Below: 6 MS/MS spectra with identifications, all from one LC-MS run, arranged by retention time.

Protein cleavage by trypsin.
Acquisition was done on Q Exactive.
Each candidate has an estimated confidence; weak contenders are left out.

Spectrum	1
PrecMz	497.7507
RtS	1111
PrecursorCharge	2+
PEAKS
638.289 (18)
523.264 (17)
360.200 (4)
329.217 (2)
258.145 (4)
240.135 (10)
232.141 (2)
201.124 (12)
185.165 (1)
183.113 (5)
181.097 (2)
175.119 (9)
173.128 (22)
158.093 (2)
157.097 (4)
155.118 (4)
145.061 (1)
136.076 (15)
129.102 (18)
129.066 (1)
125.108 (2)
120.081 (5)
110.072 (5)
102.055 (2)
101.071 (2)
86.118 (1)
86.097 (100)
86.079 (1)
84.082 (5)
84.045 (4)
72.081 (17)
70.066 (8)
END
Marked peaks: 175.119 -> y1 +R; 232.141 -> y2 +G; 360.200 -> y3 +Q; 523.264 -> y4 +Y; 638.289 -> y5 +D; 201.124 -> b2 +LS; 258.145 -> b3 +G; 158.093 -> y1-NH3; 183.113 -> b2-H2O; 240.135 -> b3-H2O; 173.128 -> a2; 129.102 -> int GV-CO; 145.061 -> int SG; 157.097 -> int GV; 72.081 -> imm. V; 84.045 -> imm. Q-NH3; 86.097 -> imm. L/I; 101.071 -> imm. Q; 136.076 -> imm. Y
Potential peptides:
1. LSGVDYQGR - 99%
Molecular formula: C42H67N13O15; Precursor error: -1.1 ppm; Residues the ladder does not order: L1-S2

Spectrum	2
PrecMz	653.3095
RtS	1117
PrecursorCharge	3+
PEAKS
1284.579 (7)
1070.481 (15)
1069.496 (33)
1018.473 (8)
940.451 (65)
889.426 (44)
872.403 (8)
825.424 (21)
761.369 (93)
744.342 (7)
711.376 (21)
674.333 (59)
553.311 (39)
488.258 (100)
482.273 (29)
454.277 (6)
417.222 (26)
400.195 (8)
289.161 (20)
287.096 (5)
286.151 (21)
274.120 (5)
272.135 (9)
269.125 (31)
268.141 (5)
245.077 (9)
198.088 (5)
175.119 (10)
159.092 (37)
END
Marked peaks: 175.119 -> y1 +R; 289.161 -> y2 +N; 417.222 -> y3 +Q; 488.258 -> y4 +A; 674.333 -> y5 +W; 761.369 -> y6 +S; 889.426 -> y7 +Q; 1018.473 -> y8 +E; 286.151 -> b2 +ER; 482.273 -> b4 +PV; 553.311 -> b5 +A; 711.376 -> b7 +TG; 825.424 -> b8 +N; 940.451 -> b9 +D; 1069.496 -> b10 +E; 1284.579 -> b12 +QS; 272.135 -> y2-NH3; 400.195 -> y3-NH3; 744.342 -> y6-NH3; 872.403 -> y7-NH3; 268.141 -> b2-H2O; 269.125 -> b2-NH3; 454.277 -> a4; 245.077 -> int DE; 274.120 -> int SW; 159.092 -> imm. W
Potential peptides:
1. ERPVATGNDEQSWAQNR - 99%
Molecular formula: C80H124N28O30; Precursor error: +1.5 ppm; Residues the ladder does not order: E1-R2, P3-V4, T6-G7

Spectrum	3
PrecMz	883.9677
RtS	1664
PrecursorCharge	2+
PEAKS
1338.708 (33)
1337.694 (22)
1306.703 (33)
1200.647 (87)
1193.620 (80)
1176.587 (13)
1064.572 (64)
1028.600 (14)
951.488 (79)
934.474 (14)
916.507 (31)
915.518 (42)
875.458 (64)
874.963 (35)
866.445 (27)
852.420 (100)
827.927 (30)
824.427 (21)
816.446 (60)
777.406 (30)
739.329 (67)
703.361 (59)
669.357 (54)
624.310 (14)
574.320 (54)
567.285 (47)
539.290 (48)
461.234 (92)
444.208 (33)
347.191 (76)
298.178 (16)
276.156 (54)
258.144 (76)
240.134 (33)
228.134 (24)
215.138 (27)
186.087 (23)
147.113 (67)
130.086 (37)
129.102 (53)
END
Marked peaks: 147.113 -> y1 +K; 276.156 -> y2 +E; 347.191 -> y3 +A; 461.234 -> y4 +N; 574.320 -> y5 +L; 703.361 -> y6 +E; 816.446 -> y7 +I; 915.518 -> y8 +V; 1028.600 -> y9 +I; 1200.647 -> y11 +GD; 1337.694 -> y12 +H; 669.357 -> y12++; 215.138 -> b2 +LT; 567.285 -> b5 +TNH; 624.310 -> b6 +G; 739.329 -> b7 +D; 852.420 -> b8 +I; 951.488 -> b9 +V; 1064.572 -> b10 +I; 1193.620 -> b11 +E; 1306.703 -> b12 +L; 129.102 -> y1-H2O; 130.086 -> y1-NH3; 258.144 -> y2-H2O; 444.208 -> y4-NH3; 298.178 -> b3-H2O; 934.474 -> b9-NH3; 1176.587 -> b11-NH3; 539.290 -> a5; 824.427 -> a8; 874.963 -> precursor-H2O++; 875.458 -> precursor-NH3++; 186.087 -> int NA; 228.134 -> int LN; 1338.708 -> y12 M+1
Potential peptides:
1. LTTNHGDIVIELNAEK - 99%
Molecular formula: C76H127N21O27; Precursor error: -0.1 ppm; Residues the ladder does not order: L1-T2, T3-N4

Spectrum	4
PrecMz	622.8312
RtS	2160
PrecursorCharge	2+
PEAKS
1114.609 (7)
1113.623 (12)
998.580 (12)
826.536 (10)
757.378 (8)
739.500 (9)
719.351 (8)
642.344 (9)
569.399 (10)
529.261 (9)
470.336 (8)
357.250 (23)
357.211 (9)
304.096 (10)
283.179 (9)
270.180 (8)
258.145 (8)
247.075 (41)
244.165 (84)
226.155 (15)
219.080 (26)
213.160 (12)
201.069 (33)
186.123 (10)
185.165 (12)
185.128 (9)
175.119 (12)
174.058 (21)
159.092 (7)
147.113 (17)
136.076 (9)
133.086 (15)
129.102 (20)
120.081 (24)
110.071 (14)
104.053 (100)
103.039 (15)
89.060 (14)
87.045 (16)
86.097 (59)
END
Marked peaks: 147.113 -> y1 +K; 244.165 -> y2 +P; 357.250 -> y3 +L; 470.336 -> y4 +L; 569.399 -> y5 +V; 739.500 -> y7 +GL; 826.536 -> y8 +S; 998.580 -> y10 +GD; 1113.623 -> y11 +D; 247.075 -> b2 +MD; 304.096 -> b3 +G; 129.102 -> y1-H2O; 226.155 -> y2-H2O; 219.080 -> a2; 185.165 -> int LV-CO; 213.160 -> int LV; 258.145 -> int SGL; 270.180 -> int GLV; 357.211 -> int SGLV; 86.097 -> imm. L/I; 104.053 -> imm. M
Potential peptides:
1. MDGDSGLVLLPK - 99%
Molecular formula: C54H93N13O18S; Precursor error: -0.3 ppm; Residues the ladder does not order: G6-L7

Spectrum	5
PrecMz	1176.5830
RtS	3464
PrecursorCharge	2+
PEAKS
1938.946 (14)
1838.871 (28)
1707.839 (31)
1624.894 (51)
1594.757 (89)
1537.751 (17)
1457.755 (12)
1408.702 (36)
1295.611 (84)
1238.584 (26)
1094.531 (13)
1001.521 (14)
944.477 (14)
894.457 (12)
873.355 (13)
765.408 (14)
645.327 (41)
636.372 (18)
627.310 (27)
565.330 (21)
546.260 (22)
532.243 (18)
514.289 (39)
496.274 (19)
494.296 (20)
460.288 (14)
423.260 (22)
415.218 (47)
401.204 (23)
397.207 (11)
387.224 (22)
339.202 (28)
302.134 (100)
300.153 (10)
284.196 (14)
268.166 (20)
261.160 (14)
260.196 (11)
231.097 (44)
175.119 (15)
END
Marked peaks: 260.196 -> y2 +IK; 423.260 -> y3 +Y; 494.296 -> y4 +A; 565.330 -> y5 +A; 636.372 -> y6 +A; 765.408 -> y7 +E; 894.457 -> y8 +E; 1094.531 -> y10 +AE; 1238.584 -> y12 +GS; 1295.611 -> y13 +G; 1408.702 -> y14 +I; 1537.751 -> y15 +E; 1594.757 -> y16 +G; 1707.839 -> y17 +I; 1838.871 -> y18 +M; 231.097 -> b2 +TE; 302.134 -> b3 +A; 415.218 -> b4 +I; 514.289 -> b5 +V; 645.327 -> b6 +M; 944.477 -> b9 +IGE; 397.207 -> b4-H2O; 496.274 -> b5-H2O; 627.310 -> b6-H2O; 387.224 -> a4; 284.196 -> int AIV; 300.153 -> int IGE
Potential peptides:
1. TEAIVMIGEIGGSAEEEAAAYIK - 99%
Molecular formula: C102H166N24O37S; Precursor error: -2.2 ppm; Residues the ladder does not order: T1-E2, G12-S13, A14-E15, I22-K23

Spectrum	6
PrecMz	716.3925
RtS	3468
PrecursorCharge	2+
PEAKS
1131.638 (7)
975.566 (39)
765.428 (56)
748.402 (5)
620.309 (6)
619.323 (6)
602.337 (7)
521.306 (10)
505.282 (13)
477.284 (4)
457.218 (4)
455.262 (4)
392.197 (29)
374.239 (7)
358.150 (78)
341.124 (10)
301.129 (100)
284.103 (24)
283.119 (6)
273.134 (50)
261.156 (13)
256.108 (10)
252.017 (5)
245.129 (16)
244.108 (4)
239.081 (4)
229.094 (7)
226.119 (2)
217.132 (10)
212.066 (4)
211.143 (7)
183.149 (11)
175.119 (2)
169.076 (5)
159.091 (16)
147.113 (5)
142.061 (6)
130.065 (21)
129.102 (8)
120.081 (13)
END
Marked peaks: 147.113 -> y1 +K; 261.156 -> y2 +N; 374.239 -> y3 +L; 521.306 -> y4 +F; 765.428 -> y6 +PF; 975.566 -> y8 +PI; 301.129 -> b2 +NW; 358.150 -> b3 +G; 457.218 -> b4 +V; 129.102 -> y1-H2O; 748.402 -> y6-NH3; 283.119 -> b2-H2O; 284.103 -> b2-NH3; 341.124 -> b3-NH3; 273.134 -> a2; 183.149 -> int PI-CO; 211.143 -> int PI; 217.132 -> int PF-CO; 244.108 -> int WG; 245.129 -> int PF; 392.197 -> int PFF; 455.262 -> int PIPF; 505.282 -> int IPFF; 602.337 -> int PIPFF; 619.323 -> int PFFLN; 120.081 -> imm. F; 159.091 -> imm. W
Potential peptides:
1. NWGVPIPFFLNK - 99%
Molecular formula: C72H102N16O15; Precursor error: -0.4 ppm; Residues the ladder does not order: N1-W2, P5-I6, P7-F8